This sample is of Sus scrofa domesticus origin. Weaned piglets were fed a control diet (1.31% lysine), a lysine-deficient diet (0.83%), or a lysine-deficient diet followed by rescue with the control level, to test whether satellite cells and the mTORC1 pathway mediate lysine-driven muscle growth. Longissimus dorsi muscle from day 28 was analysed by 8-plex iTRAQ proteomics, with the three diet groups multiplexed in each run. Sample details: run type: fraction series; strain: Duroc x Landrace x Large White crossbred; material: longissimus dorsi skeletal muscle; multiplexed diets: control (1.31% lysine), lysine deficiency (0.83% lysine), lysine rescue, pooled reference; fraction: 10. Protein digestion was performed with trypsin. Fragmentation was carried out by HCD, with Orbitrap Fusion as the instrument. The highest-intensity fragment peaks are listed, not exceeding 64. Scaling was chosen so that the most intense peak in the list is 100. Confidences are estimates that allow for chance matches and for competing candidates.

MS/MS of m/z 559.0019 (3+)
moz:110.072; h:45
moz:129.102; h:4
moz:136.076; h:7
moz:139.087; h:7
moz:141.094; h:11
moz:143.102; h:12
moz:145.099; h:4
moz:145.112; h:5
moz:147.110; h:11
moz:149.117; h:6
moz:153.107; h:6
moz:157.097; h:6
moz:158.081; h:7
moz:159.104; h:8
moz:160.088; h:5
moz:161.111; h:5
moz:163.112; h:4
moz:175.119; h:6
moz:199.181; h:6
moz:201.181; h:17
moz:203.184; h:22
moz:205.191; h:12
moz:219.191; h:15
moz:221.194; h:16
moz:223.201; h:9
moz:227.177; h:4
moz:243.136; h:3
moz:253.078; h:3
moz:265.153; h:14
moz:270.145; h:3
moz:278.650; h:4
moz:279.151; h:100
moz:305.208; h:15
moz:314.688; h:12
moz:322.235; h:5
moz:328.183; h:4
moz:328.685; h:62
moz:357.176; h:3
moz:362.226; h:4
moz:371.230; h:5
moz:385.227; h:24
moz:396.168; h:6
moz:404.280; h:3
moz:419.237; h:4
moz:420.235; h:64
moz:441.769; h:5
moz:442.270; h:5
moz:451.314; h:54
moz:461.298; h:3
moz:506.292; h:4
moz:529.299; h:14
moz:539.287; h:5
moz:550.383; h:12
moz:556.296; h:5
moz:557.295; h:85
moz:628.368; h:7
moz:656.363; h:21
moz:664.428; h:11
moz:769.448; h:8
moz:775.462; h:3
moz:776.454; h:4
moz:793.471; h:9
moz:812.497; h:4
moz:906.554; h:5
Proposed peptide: [+304.2054]-DHVLLENVK[+304.2054]
Posterior probability: 0.99
Could also be: none found
PTMs: an iTRAQ 8-plex tag on the N-terminus and an iTRAQ 8-plex tag on K9
Chemical formula: C61[13C]14H127N19[15N]2O21
Error: -5.2 ppm
Backbone bonds with an ion: 8 of 8
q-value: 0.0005
Measured neutral mass: 1673.984 Da
Peak labels: Imm-H 110.07; internal LL-CO 199.18; internal LL 227.18; b2-H2O(2+) 270.15; b2(2+) 279.15; b3(2+) 328.69; internal LEN 357.18; b4(2+) 385.23; b1 420.24; b5(2+) 441.77; b5(2+) isotope 442.27; y1 451.31; b6(2+) 506.29; a2 529.30; b2-H2O 539.29; y2 550.38; b2 557.30; a3 628.37; b3 656.36; y3 664.43; b4 769.45; y4-H2O 775.46; y4 793.47; y5 906.55